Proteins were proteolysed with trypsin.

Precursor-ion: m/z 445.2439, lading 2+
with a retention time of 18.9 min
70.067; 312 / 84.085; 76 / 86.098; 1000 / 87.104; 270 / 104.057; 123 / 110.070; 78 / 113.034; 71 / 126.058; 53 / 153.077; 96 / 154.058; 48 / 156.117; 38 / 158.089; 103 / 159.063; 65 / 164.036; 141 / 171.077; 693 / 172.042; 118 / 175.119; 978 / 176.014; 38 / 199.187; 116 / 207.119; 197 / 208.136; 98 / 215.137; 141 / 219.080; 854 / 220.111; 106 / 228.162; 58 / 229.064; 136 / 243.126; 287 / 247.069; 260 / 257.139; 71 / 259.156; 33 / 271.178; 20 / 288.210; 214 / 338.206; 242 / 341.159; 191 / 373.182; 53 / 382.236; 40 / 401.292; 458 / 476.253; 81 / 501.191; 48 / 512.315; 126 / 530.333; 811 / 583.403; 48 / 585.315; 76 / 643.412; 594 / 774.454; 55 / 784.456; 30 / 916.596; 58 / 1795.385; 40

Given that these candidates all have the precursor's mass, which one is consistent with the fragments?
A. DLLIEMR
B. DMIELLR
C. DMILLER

Best fit: B
Match counts for b and y ions: 2 for A, 7 for B and 5 for C.

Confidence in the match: high, 99%
Peak annotations:
L/I immonium: 86.098
y1: 175.119
a2: 219.080
y4: 530.333
y5: 643.412
y3: 401.292
b2: 247.069
y2: 288.210
b2-H2O: 229.064
y4-H2O: 512.315
y1-NH3: 158.089
y6: 774.454
y2-NH3: 271.178